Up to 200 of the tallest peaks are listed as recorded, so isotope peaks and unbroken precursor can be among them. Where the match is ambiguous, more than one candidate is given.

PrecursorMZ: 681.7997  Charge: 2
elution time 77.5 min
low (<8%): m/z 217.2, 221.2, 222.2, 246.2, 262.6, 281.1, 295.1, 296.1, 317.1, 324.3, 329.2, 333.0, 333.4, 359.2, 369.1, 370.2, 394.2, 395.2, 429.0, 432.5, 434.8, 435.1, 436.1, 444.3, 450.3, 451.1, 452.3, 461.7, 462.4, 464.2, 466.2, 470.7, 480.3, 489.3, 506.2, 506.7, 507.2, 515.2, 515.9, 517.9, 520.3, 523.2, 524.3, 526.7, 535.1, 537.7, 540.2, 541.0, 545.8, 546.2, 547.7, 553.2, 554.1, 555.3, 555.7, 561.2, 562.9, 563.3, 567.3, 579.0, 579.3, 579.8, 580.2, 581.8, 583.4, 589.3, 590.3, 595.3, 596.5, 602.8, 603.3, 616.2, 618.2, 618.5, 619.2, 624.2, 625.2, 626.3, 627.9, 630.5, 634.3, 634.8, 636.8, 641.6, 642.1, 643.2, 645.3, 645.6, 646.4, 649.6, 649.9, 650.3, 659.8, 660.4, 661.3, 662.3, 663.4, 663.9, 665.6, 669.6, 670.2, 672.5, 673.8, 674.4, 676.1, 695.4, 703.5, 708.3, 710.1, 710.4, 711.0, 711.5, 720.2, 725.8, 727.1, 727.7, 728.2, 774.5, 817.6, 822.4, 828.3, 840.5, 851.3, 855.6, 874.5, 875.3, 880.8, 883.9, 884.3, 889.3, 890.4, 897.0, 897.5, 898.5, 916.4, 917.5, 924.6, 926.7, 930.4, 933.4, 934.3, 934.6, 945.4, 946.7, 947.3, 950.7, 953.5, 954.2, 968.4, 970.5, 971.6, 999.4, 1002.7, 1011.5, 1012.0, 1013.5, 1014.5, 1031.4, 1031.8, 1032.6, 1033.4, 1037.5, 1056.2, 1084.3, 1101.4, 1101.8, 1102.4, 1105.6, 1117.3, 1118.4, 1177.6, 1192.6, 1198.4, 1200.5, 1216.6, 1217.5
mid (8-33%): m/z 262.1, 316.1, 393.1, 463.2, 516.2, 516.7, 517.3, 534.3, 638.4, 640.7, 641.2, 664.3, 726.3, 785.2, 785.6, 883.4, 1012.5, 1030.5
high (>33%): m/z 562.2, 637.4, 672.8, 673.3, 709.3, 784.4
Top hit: QGM[Oxidation]FVM[Oxidation]PFMSR
Conf.: 99%
Formula: C59H91N15O16S3; Monoisotopic mass: 1361.5930 Da; Precursor mass error: -6.0 ppm; Intensity explained: 50%; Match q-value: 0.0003; Organism: Prymnesium parvum
Annotated peaks:
- y2, 262.1
- b3-NH3, 316.1
- y3 or y6 2+, 393.1
- b4-NH3, 463.2
- b4-NH3 iso1, 464.2
- b4, 480.3
- y8 2+, 516.2
- b5-H2O, 561.2
- b5-NH3, 562.2
- b5, 579.3
- y9 2+, 589.3
- y5, 637.4
- y5 iso1, 638.4
- parent-H2O 2+, 672.8
- b6-NH3, 709.3
- b6-NH3 iso1, 710.1
- b6, 726.3
- b6 iso1, 727.1
- y6, 784.4
- y6 iso1, 785.2
- y7, 883.4
- b8-NH3, 953.5
- b8, 970.5
- b8 iso1, 971.6
- y8-H2O, 1012.5
- y8, 1030.5
- y8 iso1, 1031.4
- b9, 1101.4

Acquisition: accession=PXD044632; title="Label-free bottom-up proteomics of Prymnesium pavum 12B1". Species of origin: Prymnesium parvum. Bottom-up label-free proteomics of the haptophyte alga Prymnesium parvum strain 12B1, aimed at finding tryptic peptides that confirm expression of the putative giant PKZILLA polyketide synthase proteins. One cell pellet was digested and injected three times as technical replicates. The proteins underwent trypsin digestion. The measurements used Orbitrap Fusion as the mass spectrometer and CID for fragmentation. Fragment masses are of low resolution, good to about 0.5 m/z.